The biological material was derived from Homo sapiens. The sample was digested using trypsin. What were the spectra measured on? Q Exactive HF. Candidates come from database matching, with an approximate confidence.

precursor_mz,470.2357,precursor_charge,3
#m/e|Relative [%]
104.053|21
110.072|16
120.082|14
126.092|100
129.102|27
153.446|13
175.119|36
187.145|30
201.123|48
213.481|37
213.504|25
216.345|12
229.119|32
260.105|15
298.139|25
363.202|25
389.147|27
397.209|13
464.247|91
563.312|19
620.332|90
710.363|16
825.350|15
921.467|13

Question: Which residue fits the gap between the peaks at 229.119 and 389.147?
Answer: gap=160.028; residue=cysteine (C) with carbamidomethylation; residue mass=160.031

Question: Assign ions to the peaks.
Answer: 104.053 Imm-M | 126.092 Imm-K(ac)-NH3 | 175.119 y1 | 201.123 a2 | 229.119 b2 | 260.105 internal C[+57.0215]V | 363.202 y3 | 389.147 b3 | 464.247 y4 | 563.312 y5 | 620.332 y6 | 921.467 y8

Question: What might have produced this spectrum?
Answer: VEC[+57.0215]VMK[+42.0106]GVTSTR (0.99)

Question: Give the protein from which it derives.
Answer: Fatty acid-binding protein, adipocyte (FABP4, P15090), residues 116 to 127.

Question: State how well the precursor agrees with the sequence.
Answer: The calculated m/z is 470.2356, so the error is +0.2 ppm.

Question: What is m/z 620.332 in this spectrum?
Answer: Ion: y6. m/z: 620.332. Corresponds to the last 6 residues (GVTSTR), charge 1+.

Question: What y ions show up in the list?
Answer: y1, y3, y4, y5, y6 and y8.